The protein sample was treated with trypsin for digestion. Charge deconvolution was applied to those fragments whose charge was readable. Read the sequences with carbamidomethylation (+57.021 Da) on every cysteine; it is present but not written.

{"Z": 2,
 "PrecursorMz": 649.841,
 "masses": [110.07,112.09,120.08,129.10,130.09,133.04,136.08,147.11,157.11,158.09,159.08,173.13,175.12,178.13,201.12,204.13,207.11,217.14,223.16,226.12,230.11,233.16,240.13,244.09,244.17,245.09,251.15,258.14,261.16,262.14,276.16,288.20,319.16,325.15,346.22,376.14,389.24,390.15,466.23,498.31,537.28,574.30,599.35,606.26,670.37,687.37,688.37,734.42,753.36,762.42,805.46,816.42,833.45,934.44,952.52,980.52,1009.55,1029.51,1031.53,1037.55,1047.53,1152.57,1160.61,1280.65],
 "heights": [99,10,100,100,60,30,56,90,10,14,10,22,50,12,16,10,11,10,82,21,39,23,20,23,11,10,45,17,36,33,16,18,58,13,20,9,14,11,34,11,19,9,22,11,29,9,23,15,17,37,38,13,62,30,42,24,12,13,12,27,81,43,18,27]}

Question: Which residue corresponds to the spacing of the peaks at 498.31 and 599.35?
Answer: The spacing comes out at 101.04. That corresponds to threonine (T), residue mass 101.05.

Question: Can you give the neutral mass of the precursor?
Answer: By the relation M = (m/z − 1.00728) × 2, M is 1297.667 Da.

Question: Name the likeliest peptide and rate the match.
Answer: RLVETYAFGDK
ID confidence: high

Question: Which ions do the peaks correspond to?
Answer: y1-H2O (129.10); immonium F (120.08); y1 (147.11); b7 (833.45); y1-NH3 (130.09); y3 (319.16); immonium Y (136.08); b10 (1152.57); a8 (952.52); a7 (805.46); b6 (762.42); y4 (466.23); y2 (262.14); b9 (1037.55); b8 (980.52); b5 (599.35); a6 (734.42); b7-NH3 (816.42); a9 (1009.55); b4 (498.31); immonium R-NH3 (112.09)

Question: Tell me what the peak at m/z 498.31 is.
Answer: m/z 498.31, ion b4, the first 4 residues (RLVE), charge 1+.

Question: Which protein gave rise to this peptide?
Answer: Translationally-controlled tumor protein homolog (LOC126911574, V5NCU4, Spodoptera frugiperda), residues 73 to 83 (other genes whose proteins hold it: 3).

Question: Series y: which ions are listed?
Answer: y1, y2, y3 and y4.